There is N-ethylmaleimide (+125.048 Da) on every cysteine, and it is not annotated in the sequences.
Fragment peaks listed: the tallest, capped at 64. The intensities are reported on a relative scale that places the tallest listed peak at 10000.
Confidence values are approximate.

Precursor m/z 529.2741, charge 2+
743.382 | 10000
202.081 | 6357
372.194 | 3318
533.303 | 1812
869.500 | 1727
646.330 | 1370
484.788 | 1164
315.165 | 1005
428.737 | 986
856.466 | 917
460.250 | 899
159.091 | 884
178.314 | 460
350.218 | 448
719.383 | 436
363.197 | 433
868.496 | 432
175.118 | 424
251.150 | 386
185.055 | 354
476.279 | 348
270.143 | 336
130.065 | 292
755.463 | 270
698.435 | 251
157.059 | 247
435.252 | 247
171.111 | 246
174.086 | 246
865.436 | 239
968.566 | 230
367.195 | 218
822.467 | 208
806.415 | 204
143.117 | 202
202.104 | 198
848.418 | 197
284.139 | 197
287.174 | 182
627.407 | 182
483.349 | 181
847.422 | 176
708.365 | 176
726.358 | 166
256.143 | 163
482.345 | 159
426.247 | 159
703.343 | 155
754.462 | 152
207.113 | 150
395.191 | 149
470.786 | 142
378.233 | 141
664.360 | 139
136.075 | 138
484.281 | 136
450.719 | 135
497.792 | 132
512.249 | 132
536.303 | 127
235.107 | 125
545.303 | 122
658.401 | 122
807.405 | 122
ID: SNLPWGLN[Deamidated]R
ID confidence: 95%
Lower-ranked matches: -
Calculated mass: 1056.5352 Da
Protein: 60S ribosomal protein L36 (FGENESH: predicted gene_11.77, A0A061B474)
Location: 5-13
Protein's organism: Rhodotorula toruloides
Measured neutral mass: 1056.534 Da
Peak identities: 143.117 internal GL-CO; 159.091 Imm-W; 171.111 internal GL; 174.086 a2; 175.118 y1; 185.055 b2-NH3; 202.081 b2; 256.143 internal PW-CO; 284.139 internal PW; 287.174 a3; 315.165 b3; 372.194 y6^2+; 395.191 b4-NH3; 428.737 y7^2+; 460.250 y4; 646.330 y5; 726.358 y6-NH3; 743.382 y6; 856.466 y7

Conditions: Species in the dataset: Yarrowia lipolytica and Rhodotorula toruloides. Experimental condition: strain: IFO0880; material: cells; method: label-free data-dependent acquisition, Orbitrap Fusion Lumos. The enzyme used for digestion was trypsin. Ions fragmented via HCD.